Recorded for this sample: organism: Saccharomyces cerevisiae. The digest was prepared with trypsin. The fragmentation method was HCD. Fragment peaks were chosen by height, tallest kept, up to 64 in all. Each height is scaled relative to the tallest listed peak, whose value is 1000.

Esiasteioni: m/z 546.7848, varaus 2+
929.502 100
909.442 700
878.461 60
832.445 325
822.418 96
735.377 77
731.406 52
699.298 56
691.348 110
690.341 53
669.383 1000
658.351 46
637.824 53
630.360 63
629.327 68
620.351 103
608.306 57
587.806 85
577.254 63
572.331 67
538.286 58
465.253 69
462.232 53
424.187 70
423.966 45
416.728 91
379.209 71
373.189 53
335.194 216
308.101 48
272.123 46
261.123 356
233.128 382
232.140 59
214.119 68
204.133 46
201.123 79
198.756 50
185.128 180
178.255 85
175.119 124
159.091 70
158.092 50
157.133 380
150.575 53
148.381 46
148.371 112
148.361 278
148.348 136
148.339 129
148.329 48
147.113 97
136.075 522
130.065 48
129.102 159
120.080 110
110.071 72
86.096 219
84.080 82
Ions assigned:
- 669.383: y5
- 136.075: imm. Y
- 233.128: a2
- 261.123: b2
- 832.445: y6
- 86.096: imm. L/I
- 335.194: y5++
- 175.119: y1
- 120.080: imm. F
- 929.502: y7
- 416.728: y6++
- 110.071: imm. H
- 424.187: b3
- 465.253: y7++
- 572.331: y4
- 158.092: y1-NH3
Top candidate: YPYPFIHR
Probability correct: 98%
Lower-ranked matches: none found
Elemental formula: C55H73N13O11 | Share of listed intensity explained: 47% | Backbone bonds with an ion: 5 of 7 | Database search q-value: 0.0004 | Precursor neutral mass: 1091.555 Da